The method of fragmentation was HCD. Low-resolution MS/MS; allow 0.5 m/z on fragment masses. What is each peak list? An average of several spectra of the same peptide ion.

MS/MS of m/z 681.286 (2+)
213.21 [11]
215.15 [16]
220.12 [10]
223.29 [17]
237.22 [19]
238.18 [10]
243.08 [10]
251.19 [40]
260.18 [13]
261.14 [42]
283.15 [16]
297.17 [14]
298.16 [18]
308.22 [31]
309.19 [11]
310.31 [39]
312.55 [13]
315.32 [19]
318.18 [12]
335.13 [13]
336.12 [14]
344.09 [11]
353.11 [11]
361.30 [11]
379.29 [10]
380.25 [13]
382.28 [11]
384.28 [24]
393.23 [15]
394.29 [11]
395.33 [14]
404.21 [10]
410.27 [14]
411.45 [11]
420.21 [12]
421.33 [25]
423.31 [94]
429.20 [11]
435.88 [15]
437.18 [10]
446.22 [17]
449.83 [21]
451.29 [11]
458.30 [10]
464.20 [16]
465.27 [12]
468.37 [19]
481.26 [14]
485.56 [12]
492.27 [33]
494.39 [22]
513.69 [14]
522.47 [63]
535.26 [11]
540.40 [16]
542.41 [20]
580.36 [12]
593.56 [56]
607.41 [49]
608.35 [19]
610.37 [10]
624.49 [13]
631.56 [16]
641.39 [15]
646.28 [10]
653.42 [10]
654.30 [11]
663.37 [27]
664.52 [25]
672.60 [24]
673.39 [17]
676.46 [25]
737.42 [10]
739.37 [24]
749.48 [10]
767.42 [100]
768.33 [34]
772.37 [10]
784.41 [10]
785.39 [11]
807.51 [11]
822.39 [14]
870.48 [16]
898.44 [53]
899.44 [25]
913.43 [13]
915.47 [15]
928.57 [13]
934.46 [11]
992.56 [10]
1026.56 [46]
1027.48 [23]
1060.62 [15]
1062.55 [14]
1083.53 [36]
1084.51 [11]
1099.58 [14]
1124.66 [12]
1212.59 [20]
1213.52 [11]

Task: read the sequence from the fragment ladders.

Precursor: m/z 681.286; charge: 2+; neutral mass: 1360.557 Da.

Stepping through the b ions from the N-terminus, beginning from a proton (1.007):
b2 251.19: +250.18 = tentatively C + F, or C + M(+15.99), or H + L/I, or S + Y, order unknown
b3 308.22: +57.03 = G
b4 421.33: +113.11 = L/I
b5 492.27: +70.94 = A
b6 607.41: +115.14 = D
b 767.42: +160.01 = tentatively C + G, order unknown
b 898.44: +131.02 = M
b 1026.56: +128.12 = K/Q
b 1083.53: +56.97 = G
b 1212.59: +129.06 = E
From the last b ion up to MH+ less water: 130.96 = M

Combined: [250.18 Da]GLAD[160.01 Da]M(K/Q)GEM. These steps give only the mass of each gap. Leu and Ile weigh the same, so both are written L.

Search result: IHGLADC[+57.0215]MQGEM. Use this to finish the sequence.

Gap 250.18 -> IH (250.143)
Gap 160.01 -> C[+57.0215] (160.031)
The whole peptide comes to 1360.557 Da, against 1360.557 measured.

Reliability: very high
Peak assignments:
- 223.29: a_2
- 251.19: b_2
- 261.14: y_2-H2O
- 308.22: b_3
- 318.18: y_3-H2O
- 336.12: y_3
- 421.33: b_4
- 446.22: y_4-H2O
- 464.20: y_4
- 492.27: b_5
- 607.41: b_6
- 608.35: b_6 M+1
- 672.60: parent-H2O++
- 767.42: b_7
- 768.33: b_7 M+1
- 898.44: b_8
- 899.44: b_8 M+1
- 1026.56: b_9
- 1027.48: b_9 M+1
- 1083.53: b_10
- 1084.51: b_10 M+1
- 1212.59: b_11
- 1213.52: b_11 M+1